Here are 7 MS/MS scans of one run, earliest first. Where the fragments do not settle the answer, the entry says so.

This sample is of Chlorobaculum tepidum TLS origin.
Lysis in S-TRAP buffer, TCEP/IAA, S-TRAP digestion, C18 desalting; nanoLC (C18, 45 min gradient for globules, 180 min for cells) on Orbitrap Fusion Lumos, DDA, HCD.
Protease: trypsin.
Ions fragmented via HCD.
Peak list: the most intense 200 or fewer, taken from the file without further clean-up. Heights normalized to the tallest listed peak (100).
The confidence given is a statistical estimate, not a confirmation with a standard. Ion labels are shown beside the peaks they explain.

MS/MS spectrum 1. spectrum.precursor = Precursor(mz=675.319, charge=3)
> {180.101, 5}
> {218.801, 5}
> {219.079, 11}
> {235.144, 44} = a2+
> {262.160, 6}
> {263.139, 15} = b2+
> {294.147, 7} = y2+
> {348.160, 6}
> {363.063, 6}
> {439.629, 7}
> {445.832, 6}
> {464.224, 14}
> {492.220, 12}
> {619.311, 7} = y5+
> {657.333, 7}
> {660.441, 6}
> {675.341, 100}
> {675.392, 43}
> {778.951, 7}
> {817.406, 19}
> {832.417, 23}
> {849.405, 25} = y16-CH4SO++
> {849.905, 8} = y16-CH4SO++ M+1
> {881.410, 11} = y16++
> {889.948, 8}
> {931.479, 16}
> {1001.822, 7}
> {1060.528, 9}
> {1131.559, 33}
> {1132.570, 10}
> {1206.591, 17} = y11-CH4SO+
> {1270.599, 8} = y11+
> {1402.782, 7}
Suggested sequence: VYAGPEHPHAAQM[Oxidation]PVEM[Oxidation]K, probability 60%; another sequence or form, probability 40%
Probable co-eluting peptide: AM[Oxidation]AEVSNEDIVR/2 at m/z 675.32, with 219.079 [b2+] | 832.417 [y7+] | 931.479 [y8+] | 1060.528 [y9+] | 1131.559 [y10+]

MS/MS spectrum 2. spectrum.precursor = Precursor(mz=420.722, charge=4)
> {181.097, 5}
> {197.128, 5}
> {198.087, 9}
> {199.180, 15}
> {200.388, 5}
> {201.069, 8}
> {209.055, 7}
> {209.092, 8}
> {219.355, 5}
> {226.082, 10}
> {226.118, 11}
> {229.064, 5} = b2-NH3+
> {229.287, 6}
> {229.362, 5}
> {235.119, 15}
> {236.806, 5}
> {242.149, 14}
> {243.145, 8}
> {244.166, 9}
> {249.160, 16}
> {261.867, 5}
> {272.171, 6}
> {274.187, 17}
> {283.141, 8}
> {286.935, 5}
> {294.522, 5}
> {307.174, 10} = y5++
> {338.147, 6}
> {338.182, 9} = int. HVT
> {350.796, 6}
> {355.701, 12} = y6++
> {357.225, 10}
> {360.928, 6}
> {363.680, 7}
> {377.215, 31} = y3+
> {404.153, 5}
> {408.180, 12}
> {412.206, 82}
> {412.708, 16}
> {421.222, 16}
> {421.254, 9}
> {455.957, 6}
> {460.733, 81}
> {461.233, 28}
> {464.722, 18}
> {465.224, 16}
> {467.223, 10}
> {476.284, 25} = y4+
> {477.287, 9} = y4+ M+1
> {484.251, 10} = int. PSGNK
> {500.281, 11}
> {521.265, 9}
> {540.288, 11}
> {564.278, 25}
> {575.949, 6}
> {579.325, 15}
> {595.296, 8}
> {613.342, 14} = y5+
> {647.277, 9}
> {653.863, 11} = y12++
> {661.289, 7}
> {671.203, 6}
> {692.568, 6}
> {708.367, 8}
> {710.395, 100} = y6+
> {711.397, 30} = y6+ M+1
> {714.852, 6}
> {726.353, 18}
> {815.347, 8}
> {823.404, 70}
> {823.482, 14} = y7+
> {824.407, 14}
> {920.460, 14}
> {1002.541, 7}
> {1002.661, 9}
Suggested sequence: MNQPSGNKLPHVTTR, probability 90%
Elemental formula: C70H118N24O22S

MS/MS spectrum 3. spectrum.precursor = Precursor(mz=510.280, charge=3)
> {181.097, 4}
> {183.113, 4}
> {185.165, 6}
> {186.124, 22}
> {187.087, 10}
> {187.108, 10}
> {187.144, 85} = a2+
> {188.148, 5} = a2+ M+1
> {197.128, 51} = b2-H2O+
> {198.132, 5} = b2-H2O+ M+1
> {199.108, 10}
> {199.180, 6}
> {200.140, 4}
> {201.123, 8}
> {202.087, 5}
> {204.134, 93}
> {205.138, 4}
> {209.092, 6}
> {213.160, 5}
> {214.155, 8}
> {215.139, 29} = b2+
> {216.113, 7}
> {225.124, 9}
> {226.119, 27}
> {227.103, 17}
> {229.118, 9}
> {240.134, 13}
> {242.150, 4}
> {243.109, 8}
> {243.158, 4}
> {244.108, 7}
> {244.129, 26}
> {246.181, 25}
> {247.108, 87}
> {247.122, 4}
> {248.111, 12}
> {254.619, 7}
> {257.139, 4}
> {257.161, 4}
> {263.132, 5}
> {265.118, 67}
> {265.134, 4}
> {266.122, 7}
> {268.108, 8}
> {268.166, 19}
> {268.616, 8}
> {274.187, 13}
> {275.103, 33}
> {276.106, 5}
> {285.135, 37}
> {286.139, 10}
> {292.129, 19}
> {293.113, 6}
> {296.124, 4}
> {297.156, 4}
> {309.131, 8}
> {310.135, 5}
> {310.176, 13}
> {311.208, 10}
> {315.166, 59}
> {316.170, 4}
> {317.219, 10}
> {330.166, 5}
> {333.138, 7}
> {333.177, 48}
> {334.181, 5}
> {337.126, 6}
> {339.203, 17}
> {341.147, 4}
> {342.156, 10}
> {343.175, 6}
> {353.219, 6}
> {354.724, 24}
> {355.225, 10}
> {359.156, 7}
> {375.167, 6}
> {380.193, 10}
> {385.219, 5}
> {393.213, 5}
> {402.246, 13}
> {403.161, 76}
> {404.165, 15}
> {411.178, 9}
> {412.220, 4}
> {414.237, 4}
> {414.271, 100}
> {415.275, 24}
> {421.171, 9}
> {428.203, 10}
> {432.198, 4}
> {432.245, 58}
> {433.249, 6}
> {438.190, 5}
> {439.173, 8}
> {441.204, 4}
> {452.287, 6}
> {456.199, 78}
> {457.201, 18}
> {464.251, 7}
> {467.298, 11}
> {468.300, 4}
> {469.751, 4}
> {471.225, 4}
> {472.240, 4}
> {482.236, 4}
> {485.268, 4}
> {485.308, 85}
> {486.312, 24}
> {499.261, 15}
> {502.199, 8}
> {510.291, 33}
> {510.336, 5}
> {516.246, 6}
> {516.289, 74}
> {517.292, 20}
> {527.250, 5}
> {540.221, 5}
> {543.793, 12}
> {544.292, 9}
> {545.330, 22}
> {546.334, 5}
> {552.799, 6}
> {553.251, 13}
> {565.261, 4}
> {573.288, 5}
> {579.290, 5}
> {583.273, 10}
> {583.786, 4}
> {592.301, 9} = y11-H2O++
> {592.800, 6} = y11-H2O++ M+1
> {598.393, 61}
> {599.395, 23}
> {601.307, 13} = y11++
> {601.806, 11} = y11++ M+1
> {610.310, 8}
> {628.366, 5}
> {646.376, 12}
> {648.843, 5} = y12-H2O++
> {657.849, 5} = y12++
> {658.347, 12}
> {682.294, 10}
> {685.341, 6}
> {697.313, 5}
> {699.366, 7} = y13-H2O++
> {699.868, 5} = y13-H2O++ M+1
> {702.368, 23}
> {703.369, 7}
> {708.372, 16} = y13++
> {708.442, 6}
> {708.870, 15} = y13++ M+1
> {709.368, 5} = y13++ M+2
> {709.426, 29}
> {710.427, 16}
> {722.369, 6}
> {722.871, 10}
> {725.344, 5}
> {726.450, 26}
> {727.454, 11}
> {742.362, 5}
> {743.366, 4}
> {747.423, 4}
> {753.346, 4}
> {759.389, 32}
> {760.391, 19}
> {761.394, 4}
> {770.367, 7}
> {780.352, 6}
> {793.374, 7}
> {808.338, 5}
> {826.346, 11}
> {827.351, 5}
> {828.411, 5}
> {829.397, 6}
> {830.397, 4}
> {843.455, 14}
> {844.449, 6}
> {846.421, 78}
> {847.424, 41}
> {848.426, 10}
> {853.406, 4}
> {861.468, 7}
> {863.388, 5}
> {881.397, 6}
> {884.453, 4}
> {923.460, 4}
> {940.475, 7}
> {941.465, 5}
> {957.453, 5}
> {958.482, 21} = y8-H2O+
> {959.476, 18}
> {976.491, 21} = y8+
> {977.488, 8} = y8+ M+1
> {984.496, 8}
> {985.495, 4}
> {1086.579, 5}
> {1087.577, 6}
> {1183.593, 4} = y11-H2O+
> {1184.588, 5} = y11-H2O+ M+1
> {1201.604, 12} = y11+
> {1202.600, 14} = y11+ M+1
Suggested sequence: LTIPAGTQPNTM[Oxidation]LR, probability 70%; another sequence or form, probability 30%
Probable co-eluting peptide: EYQIAPAVK/2 at m/z 509.78, with 246.181 [y2+] | 293.113 [b2+] | 317.219 [y3+] | 414.271 [y4+] | 421.171 [b3+] | 485.308 [y5+] | 598.393 [y6+] | 726.450 [y7+]

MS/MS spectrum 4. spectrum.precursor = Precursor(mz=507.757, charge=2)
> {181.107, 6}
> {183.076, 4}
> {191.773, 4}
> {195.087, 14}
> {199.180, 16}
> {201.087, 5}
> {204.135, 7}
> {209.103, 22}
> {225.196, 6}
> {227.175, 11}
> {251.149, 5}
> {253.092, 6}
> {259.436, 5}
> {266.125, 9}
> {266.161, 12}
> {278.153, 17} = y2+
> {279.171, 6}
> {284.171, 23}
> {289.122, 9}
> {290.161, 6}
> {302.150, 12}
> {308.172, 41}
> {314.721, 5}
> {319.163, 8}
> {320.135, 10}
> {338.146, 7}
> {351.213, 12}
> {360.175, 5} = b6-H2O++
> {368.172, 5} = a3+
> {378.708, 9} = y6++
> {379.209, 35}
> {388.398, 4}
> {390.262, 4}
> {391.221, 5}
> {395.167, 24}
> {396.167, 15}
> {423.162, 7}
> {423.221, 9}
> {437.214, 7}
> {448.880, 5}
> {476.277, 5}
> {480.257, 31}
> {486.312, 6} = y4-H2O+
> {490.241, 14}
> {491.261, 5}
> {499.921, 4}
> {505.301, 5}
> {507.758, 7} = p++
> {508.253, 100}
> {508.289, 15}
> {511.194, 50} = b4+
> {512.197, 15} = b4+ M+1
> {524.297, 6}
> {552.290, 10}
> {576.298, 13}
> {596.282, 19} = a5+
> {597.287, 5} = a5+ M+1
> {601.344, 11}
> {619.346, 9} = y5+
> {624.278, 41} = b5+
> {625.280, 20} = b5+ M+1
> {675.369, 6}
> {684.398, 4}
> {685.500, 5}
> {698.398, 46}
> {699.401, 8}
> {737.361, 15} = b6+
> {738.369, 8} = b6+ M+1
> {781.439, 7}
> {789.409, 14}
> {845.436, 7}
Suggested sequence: [Gln->pyro-Glu]-QFHDILMK, probability 99%
Elemental formula: C47H71N11O12S

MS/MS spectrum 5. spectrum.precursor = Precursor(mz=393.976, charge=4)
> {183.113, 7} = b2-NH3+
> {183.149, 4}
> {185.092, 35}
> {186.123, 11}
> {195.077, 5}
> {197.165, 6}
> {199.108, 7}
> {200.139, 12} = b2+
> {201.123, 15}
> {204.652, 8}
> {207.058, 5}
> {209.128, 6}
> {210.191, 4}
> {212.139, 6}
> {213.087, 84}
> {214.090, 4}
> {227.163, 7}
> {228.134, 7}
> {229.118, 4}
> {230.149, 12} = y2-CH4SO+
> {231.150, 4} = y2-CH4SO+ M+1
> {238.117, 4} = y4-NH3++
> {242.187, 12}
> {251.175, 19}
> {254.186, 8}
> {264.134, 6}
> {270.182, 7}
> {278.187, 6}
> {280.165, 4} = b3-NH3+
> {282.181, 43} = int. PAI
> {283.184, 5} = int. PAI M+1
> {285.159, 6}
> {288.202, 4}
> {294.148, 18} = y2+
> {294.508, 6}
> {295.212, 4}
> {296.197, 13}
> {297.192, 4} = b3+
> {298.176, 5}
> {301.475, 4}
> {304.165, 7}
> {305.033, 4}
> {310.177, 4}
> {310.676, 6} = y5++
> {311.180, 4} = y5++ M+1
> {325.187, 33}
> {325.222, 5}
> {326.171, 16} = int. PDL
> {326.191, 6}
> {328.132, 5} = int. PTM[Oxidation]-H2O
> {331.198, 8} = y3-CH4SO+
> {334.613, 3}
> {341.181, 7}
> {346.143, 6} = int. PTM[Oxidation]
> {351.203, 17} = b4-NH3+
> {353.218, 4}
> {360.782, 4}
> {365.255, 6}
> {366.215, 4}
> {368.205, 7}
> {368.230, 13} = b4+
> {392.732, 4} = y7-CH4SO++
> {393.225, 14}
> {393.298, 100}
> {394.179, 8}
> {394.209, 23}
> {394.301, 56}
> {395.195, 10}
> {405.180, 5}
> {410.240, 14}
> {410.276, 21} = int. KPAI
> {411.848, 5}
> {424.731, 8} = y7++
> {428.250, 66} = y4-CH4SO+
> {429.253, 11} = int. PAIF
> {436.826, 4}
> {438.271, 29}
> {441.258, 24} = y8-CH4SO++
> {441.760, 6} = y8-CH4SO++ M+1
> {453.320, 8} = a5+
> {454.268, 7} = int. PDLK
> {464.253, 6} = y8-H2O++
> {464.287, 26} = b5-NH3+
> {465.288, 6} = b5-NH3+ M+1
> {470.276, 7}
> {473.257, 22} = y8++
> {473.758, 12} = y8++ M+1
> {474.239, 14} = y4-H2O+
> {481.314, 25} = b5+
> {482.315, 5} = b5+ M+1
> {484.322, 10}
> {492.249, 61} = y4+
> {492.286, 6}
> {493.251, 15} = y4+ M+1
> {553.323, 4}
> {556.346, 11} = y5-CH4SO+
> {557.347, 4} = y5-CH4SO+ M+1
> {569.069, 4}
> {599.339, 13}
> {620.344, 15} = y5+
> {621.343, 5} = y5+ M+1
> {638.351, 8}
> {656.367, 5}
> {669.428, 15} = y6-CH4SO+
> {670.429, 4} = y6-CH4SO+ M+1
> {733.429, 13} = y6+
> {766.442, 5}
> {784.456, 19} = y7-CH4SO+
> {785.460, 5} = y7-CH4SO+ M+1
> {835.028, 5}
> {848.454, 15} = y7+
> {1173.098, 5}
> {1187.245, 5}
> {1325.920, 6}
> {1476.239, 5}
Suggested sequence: AKPAIFPDLKPTM[Oxidation]K, probability 99%
Elemental formula: C73H121N17O19S

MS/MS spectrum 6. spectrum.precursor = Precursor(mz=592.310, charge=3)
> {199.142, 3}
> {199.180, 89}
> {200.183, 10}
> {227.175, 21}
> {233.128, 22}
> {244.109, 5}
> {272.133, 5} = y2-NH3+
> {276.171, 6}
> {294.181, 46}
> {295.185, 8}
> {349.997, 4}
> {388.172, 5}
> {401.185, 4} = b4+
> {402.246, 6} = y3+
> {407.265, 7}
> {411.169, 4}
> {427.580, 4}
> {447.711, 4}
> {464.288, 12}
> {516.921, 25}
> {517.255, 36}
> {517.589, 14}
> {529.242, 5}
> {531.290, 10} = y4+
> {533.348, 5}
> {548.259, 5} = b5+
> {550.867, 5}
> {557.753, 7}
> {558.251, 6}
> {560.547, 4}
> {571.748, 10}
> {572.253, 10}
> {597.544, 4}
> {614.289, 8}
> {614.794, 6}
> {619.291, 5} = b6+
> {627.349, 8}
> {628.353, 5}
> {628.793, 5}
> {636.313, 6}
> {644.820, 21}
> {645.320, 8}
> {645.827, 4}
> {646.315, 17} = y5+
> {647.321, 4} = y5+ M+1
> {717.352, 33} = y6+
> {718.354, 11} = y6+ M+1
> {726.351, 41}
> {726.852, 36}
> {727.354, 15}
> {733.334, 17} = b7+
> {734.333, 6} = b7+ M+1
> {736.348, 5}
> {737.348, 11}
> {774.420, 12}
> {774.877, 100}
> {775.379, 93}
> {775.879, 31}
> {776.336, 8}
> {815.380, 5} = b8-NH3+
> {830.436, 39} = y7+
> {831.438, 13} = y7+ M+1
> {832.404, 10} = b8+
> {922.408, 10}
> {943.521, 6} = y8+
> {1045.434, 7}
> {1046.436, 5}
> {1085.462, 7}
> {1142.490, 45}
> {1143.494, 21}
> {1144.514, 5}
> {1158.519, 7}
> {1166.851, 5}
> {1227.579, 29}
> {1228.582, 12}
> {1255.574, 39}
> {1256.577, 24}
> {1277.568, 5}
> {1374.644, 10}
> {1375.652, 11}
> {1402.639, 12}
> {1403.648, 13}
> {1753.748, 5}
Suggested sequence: M[Oxidation]GPVFANVILADEINR, probability 99%
Elemental formula: C78H127N21O24S

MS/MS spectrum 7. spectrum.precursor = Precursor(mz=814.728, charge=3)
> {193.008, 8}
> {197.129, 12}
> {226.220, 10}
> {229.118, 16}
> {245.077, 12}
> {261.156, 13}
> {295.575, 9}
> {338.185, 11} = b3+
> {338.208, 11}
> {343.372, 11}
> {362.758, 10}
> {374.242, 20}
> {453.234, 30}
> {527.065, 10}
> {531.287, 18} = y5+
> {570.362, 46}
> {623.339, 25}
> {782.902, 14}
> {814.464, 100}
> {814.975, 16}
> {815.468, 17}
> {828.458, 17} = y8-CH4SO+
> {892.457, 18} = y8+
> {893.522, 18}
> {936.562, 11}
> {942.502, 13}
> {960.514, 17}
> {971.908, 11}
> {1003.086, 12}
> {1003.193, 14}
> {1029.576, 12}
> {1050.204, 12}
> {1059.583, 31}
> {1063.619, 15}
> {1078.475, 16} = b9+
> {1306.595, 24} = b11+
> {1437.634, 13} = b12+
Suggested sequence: ISHLGYYDELDMLTLM[Oxidation]GGLER, probability 90%
Elemental formula: C107H168N26O35S2